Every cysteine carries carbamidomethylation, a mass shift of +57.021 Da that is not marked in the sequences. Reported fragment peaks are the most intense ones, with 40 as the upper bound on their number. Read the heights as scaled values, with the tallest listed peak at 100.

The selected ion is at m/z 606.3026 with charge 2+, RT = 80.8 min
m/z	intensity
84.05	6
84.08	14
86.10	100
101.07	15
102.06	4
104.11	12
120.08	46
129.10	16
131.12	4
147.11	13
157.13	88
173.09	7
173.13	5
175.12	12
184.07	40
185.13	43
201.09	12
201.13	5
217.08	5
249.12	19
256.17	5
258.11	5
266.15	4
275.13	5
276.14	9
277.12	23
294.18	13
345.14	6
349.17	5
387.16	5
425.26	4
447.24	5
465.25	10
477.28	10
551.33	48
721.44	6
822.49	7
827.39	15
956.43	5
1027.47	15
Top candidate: ALAEFQEEFK
Certainty: 0.99
Molecular formula: C56H82N12O18
Precursor error: +3.0 ppm
Bond coverage: 5 of 9
Species: Felis catus
Observed mass: 1210.591 Da
Order not shown by the fragments: A1-L2, F5-E8
Marked peaks:
* 147.11 = y1+
* 294.18 = y2+
* 827.39 = y6+
* 956.43 = y7+
* 1027.47 = y8+
* 185.13 = b2+
* 256.17 = b3+
* 129.10 = y1-H2O+
* 157.13 = a2+
* 173.09 = internal-AE-CO
* 201.09 = internal-AE
* 258.11 = internal-QE
* 84.05 = immonium E-H2O
* 84.08 = immonium K-NH3
* 86.10 = immonium L/I
* 101.07 = immonium Q
* 102.06 = immonium E
* 120.08 = immonium F

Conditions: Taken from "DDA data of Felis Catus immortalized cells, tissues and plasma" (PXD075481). The sample analysed here came from Felis catus. Sample conditions: material: brain tissue; health: healthy. Proteins were cut into peptides with trypsin. Peptides were fragmented with HCD and the spectra were recorded on Q Exactive HF.